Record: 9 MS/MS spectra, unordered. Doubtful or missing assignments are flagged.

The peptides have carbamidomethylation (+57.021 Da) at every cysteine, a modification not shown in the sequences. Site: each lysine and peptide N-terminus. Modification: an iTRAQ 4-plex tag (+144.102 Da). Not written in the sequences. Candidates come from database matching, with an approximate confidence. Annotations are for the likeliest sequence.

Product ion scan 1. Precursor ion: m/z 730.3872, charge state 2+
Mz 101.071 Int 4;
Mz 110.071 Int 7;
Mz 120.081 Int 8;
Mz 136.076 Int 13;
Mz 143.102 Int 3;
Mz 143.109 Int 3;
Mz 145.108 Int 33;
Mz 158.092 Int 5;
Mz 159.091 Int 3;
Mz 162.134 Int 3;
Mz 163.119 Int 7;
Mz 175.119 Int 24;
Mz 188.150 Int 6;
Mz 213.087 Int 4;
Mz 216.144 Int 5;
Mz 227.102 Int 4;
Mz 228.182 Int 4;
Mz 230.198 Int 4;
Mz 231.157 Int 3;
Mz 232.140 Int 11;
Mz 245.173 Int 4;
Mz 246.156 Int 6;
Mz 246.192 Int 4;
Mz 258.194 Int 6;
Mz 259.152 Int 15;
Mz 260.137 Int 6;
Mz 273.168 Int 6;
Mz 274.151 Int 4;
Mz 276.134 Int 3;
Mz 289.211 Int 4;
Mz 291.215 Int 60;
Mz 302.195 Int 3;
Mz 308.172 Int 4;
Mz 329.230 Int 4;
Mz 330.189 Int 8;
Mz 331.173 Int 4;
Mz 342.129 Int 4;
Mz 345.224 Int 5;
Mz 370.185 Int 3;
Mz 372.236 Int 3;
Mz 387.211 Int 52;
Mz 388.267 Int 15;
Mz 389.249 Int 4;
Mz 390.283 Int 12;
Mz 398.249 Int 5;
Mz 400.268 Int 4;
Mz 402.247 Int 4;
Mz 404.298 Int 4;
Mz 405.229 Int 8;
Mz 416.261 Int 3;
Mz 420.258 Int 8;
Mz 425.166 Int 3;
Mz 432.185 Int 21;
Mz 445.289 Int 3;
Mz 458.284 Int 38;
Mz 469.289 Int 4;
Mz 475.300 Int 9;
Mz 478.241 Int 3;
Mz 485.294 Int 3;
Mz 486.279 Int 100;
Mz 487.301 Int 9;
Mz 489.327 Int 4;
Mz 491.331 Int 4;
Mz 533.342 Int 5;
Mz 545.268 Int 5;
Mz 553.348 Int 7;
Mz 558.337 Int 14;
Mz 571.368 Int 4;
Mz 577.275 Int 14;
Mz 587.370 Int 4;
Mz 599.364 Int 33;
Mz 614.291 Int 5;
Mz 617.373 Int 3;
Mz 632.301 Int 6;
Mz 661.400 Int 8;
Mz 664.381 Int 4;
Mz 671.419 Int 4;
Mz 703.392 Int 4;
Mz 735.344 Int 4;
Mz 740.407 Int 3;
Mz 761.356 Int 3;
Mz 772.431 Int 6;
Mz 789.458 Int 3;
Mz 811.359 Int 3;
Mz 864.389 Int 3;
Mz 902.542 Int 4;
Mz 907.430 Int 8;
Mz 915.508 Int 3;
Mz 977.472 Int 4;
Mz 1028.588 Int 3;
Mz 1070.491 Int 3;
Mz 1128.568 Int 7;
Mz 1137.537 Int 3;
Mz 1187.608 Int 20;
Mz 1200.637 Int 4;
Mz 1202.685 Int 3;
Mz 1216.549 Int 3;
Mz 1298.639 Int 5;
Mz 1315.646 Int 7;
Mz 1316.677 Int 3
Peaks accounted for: 101.071 [Q immonium] | 145.108 [cleaved tag] | 158.092 [y1-NH3] | 175.119 [y1] | 245.173 [a1] | 273.168 [b1] | 389.249 [y3] | 735.344 [y6] | 864.389 [y7] | 977.472 [y8] | 1187.608 [y10]
Match: QPLLEACDTLR
ID confidence: moderate, 70%
Other contenders: none of these, very weak, 30%

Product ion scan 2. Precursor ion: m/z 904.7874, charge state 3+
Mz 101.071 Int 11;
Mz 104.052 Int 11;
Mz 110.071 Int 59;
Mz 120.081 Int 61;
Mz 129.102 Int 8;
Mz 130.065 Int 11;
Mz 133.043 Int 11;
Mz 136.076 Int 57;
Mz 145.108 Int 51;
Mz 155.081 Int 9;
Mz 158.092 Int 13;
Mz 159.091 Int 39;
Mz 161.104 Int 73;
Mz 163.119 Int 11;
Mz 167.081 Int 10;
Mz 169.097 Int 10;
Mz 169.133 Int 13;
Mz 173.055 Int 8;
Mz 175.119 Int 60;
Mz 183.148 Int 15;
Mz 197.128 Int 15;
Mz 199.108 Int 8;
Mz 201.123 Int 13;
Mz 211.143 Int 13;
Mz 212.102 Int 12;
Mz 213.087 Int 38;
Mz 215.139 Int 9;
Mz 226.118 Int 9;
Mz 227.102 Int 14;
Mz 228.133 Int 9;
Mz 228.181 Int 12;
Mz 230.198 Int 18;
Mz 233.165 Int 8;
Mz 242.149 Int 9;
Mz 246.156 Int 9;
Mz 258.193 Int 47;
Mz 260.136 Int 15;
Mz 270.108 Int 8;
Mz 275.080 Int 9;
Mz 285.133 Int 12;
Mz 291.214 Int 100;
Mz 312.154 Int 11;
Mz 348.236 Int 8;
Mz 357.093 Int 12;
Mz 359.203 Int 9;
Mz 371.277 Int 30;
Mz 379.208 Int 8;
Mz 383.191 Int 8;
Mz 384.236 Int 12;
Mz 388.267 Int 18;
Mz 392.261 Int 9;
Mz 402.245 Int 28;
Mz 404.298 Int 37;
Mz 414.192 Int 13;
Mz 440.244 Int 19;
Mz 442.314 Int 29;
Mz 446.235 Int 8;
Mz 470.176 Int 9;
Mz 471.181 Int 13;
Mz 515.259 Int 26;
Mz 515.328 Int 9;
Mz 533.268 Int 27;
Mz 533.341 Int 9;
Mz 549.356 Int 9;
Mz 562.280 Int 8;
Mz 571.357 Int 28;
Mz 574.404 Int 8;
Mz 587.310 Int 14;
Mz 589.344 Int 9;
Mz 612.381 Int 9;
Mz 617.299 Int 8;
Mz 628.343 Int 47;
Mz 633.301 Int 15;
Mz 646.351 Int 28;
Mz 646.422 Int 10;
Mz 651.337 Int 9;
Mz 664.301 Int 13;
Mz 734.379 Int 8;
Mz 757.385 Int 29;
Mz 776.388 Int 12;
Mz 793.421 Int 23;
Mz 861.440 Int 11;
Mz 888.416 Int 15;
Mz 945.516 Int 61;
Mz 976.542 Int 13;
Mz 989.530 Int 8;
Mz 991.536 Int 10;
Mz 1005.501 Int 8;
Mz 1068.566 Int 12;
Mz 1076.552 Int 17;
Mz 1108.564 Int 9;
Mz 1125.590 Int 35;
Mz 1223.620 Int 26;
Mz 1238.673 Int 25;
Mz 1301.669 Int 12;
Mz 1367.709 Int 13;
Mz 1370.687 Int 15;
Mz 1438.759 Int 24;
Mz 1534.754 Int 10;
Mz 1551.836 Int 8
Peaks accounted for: 101.071 [Q immonium] | 104.052 [M immonium] | 120.081 [F immonium] | 133.043 [C(cam) immonium] | 145.108 [cleaved tag] | 260.136 [b1] | 291.214 [y1] | 312.154 [int(PDV)] | 359.203 [b2] | 404.298 [y2] | 446.235 [b3] | 515.259 [b4-H2O] | 515.328 [y3-H2O] | 533.268 [b4] | 533.341 [y3] | 628.343 [b5-H2O] | 646.351 [b5] | 646.422 [y4] | 793.421 [b6] | 976.542 [y7] | 1005.501 [b8]
Match: DVSSLFPDVVNCMQTDNLELK
ID confidence: very strong, 99%
Modified residues: only the fixed ones
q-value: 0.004

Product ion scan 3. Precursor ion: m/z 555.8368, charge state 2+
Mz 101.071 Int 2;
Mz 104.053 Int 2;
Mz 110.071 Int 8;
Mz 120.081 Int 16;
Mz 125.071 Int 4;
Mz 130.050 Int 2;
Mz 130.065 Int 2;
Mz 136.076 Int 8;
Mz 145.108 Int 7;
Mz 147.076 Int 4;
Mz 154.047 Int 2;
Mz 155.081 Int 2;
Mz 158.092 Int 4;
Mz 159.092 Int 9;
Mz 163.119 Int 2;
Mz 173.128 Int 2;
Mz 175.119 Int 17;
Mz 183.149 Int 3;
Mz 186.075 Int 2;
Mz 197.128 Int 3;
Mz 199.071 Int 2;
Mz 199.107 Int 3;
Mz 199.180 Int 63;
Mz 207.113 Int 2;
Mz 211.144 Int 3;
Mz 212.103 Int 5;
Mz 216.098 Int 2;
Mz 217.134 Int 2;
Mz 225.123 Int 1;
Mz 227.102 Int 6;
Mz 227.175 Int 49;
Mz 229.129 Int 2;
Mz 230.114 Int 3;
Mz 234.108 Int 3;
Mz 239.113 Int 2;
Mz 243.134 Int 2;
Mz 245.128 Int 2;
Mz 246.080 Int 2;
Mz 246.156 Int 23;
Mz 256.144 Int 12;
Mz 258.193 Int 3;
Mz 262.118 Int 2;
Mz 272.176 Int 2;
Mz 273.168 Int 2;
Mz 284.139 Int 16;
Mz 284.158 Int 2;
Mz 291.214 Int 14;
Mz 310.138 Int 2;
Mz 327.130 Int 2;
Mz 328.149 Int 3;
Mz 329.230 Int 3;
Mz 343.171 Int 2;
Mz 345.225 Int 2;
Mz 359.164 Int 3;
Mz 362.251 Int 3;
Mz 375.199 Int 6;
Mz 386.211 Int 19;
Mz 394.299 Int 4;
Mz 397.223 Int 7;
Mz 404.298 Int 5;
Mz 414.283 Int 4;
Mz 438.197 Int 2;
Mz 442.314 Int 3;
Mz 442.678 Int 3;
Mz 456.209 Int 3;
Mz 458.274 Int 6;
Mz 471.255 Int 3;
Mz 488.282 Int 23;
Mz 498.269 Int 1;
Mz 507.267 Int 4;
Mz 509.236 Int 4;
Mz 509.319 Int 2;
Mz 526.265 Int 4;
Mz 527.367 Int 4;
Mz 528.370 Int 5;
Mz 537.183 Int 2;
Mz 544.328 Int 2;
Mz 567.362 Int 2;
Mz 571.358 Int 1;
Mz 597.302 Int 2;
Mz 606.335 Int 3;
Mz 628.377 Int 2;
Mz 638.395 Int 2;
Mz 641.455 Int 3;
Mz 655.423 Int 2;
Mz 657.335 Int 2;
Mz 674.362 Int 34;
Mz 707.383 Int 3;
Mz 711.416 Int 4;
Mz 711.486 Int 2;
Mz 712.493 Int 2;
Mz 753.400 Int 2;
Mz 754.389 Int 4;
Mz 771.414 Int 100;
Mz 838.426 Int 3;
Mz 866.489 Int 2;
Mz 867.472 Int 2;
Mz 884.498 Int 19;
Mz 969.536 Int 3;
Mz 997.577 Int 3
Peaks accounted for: no assignments
Match: unassigned

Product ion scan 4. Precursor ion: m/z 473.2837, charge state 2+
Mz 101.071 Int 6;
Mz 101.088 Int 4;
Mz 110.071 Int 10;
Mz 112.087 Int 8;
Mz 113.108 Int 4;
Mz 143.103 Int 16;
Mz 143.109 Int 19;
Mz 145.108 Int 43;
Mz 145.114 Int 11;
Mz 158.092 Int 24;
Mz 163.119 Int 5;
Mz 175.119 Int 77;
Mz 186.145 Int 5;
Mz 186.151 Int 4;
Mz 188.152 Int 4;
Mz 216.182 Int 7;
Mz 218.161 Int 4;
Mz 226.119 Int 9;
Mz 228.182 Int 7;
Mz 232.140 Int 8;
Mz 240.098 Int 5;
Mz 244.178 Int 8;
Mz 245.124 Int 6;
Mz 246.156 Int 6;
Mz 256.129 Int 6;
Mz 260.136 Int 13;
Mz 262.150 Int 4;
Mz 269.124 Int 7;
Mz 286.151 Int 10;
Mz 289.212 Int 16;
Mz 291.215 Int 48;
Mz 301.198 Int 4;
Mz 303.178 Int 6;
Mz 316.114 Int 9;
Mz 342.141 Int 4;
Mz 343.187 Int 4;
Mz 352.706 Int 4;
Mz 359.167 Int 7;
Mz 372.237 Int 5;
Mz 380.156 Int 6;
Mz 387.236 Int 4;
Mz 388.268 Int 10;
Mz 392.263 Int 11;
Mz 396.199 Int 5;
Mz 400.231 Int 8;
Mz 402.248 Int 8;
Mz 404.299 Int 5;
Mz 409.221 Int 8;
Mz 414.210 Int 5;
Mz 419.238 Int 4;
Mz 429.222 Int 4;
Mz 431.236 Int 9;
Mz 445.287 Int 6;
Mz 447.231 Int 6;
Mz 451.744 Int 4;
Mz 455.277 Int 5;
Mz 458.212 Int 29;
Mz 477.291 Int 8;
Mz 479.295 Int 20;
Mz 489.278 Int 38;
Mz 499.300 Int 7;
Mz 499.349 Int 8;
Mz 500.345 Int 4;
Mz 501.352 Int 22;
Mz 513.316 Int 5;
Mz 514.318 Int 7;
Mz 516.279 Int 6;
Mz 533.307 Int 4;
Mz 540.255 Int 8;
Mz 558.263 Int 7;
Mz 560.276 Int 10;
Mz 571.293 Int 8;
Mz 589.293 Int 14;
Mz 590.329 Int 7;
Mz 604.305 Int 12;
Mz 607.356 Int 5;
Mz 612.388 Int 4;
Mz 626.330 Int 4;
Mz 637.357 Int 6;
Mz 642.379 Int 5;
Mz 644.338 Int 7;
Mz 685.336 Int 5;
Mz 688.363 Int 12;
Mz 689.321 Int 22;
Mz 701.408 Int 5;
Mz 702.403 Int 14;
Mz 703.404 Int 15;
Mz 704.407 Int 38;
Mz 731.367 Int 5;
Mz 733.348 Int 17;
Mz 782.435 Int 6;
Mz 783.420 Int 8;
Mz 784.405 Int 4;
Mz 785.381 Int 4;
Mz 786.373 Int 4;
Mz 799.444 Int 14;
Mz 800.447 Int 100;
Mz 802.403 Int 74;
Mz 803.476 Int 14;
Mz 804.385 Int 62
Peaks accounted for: no assignments
Match: none found

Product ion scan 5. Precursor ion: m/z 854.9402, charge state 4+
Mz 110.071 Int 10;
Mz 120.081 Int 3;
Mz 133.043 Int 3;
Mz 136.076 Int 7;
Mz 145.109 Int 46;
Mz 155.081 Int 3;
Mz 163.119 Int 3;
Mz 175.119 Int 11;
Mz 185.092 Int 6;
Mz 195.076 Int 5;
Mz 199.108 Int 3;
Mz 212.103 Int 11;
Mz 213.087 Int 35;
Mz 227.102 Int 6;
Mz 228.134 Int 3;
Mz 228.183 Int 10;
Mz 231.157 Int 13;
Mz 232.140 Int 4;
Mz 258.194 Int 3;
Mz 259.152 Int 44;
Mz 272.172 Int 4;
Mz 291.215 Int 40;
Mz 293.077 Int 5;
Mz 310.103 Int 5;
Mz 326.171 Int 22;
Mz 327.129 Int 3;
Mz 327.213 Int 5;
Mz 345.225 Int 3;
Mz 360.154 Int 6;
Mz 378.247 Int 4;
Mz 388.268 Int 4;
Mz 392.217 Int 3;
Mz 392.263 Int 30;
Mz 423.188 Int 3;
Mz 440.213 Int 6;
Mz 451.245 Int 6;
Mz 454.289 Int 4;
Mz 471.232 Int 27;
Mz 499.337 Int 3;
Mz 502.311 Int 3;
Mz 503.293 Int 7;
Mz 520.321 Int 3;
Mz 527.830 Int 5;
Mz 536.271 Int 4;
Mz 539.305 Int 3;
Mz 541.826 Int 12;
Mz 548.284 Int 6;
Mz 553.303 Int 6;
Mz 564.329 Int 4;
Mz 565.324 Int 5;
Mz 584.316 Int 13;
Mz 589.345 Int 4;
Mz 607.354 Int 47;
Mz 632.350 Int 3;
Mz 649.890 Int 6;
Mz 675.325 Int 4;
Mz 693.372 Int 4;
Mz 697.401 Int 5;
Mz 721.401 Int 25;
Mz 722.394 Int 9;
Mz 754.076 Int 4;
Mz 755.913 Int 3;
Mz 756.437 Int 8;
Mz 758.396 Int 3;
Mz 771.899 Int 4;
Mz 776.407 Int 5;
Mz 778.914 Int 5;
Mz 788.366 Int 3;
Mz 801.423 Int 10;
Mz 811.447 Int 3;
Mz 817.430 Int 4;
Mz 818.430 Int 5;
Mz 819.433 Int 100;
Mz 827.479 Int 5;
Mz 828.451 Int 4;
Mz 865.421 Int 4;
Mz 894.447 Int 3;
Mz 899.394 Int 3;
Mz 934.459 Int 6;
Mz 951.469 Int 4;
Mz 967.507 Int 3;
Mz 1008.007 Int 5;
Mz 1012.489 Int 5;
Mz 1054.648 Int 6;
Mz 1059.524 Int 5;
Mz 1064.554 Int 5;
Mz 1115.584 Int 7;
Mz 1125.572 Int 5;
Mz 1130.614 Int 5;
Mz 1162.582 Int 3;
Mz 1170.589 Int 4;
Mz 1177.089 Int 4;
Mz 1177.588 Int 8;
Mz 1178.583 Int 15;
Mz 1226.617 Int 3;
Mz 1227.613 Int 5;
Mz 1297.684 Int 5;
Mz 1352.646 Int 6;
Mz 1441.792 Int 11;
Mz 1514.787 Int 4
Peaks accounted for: no assignments
Match: none found

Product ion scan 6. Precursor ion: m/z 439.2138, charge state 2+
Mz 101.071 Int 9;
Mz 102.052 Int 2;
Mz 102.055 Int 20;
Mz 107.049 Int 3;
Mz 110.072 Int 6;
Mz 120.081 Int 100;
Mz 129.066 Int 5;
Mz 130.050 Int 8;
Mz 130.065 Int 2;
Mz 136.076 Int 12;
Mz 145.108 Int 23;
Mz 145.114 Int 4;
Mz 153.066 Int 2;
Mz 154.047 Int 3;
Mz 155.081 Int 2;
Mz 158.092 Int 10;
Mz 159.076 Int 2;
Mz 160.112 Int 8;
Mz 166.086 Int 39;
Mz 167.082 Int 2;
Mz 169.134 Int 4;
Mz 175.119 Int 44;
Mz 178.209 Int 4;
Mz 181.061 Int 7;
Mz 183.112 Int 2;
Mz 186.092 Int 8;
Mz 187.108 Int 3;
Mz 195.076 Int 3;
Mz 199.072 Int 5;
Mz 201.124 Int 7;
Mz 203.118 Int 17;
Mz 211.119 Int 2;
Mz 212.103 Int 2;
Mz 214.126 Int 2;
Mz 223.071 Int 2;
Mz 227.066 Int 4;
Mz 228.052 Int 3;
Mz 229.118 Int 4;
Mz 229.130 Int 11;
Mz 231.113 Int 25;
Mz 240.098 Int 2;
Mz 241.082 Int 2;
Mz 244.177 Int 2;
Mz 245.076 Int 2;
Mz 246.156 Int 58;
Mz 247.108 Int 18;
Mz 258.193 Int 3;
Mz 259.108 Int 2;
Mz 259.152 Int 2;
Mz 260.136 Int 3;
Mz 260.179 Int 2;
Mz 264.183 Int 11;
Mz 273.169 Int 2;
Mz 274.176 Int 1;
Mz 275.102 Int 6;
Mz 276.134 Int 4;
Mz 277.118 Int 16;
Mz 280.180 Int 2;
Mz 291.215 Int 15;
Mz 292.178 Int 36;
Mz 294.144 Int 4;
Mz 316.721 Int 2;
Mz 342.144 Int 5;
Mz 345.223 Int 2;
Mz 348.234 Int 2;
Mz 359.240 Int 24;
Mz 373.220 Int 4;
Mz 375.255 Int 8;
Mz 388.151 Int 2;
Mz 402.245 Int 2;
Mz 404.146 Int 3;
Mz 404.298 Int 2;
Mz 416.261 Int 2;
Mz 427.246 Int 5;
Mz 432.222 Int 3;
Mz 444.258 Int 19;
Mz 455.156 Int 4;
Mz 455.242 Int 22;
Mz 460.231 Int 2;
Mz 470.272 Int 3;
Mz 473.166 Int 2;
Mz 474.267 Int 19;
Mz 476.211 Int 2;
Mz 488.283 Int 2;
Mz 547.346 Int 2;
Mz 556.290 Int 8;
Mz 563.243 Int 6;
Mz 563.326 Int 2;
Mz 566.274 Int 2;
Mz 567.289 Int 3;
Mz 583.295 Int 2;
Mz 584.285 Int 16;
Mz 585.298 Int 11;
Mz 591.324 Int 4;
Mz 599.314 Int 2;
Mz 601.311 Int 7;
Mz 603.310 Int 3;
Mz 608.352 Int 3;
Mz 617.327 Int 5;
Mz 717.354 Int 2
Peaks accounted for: no assignments
Match: no confident match

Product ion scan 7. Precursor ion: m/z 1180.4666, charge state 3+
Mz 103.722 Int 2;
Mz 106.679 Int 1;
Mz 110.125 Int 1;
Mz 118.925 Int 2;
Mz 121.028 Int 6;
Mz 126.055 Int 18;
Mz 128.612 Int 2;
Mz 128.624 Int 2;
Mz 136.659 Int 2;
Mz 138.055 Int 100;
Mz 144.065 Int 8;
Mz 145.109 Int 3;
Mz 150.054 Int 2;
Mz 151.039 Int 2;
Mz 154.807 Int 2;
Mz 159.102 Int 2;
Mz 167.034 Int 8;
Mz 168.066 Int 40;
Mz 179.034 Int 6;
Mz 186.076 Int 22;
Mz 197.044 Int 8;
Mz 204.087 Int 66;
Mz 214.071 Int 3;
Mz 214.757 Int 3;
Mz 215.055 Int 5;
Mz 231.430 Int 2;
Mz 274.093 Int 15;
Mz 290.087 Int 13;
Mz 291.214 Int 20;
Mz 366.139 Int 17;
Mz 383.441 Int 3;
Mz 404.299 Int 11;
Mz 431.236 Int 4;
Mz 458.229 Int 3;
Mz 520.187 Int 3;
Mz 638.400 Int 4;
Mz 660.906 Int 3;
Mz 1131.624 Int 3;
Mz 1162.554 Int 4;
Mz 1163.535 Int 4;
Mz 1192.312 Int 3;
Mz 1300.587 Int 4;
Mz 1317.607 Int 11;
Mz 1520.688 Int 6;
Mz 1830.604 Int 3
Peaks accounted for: no assignments
Match: no reliable match

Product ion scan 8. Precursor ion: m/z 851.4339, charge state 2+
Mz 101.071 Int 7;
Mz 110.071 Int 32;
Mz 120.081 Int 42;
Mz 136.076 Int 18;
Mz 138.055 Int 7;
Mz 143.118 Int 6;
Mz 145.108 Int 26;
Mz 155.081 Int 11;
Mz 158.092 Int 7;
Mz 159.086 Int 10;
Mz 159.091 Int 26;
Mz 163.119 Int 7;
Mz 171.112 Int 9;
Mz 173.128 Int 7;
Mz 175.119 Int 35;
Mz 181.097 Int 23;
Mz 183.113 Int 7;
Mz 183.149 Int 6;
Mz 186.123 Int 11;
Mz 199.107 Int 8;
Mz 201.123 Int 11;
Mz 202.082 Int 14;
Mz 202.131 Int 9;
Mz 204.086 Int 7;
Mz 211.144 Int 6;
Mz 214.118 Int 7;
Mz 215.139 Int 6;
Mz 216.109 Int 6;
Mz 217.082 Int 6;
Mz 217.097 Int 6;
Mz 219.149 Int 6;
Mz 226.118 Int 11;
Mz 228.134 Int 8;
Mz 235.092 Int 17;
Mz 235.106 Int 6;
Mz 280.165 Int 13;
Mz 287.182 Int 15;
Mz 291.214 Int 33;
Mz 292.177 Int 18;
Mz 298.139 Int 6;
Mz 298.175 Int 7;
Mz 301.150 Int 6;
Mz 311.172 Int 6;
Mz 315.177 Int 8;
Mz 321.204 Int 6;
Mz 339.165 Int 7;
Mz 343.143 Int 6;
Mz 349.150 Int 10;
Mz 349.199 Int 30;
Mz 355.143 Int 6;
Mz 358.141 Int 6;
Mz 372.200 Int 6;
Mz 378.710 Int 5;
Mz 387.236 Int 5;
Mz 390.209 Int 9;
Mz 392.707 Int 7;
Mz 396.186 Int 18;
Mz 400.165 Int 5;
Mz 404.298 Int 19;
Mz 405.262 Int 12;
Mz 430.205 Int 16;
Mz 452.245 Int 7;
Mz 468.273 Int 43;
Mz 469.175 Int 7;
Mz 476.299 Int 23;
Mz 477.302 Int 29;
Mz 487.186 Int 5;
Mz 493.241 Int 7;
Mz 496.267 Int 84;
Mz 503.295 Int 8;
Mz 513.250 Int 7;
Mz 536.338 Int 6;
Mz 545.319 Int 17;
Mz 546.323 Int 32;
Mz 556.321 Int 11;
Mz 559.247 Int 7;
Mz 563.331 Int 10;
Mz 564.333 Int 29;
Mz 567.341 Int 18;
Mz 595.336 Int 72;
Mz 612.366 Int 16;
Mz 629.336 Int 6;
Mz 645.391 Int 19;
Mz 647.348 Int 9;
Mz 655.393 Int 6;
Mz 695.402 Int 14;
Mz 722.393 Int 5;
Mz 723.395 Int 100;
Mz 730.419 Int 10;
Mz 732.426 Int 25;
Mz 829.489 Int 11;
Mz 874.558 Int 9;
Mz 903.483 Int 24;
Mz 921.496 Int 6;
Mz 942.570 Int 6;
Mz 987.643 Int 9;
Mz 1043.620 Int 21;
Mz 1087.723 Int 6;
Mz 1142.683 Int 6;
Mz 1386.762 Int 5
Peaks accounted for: no assignments
Match: no peptide assigned

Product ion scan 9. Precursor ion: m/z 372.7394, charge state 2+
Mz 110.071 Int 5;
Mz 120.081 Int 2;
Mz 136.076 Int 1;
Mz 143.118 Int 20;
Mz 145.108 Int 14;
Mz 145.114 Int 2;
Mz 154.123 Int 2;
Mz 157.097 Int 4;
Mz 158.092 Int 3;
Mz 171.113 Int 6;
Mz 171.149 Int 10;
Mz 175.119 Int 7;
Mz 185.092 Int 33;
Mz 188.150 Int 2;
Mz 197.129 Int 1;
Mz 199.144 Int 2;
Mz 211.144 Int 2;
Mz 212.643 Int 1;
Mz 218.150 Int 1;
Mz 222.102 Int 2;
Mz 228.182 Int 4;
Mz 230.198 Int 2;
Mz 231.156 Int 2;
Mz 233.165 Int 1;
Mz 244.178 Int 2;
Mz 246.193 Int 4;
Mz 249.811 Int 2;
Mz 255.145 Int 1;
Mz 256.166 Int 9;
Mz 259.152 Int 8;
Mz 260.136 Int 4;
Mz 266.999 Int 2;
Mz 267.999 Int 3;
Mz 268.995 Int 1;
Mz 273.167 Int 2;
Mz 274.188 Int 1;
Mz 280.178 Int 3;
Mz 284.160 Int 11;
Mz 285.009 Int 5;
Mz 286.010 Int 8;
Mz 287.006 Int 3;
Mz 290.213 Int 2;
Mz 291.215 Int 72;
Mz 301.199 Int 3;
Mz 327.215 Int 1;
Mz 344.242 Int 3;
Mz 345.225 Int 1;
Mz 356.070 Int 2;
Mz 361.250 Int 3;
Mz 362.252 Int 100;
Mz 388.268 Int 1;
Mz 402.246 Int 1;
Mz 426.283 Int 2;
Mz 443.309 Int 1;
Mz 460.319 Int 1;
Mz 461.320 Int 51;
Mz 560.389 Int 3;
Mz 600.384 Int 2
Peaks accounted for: no assignments
Match: no peptide assigned

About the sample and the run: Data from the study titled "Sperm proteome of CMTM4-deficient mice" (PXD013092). The origin of the sample is Mus musculus. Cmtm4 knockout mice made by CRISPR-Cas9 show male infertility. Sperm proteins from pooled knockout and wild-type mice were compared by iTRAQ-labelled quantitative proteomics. Experimental condition: material: sperm; itraq mix: Cmtm4 knockout and wild type. Proteolysis was carried out with trypsin. Acquired on Q Exactive.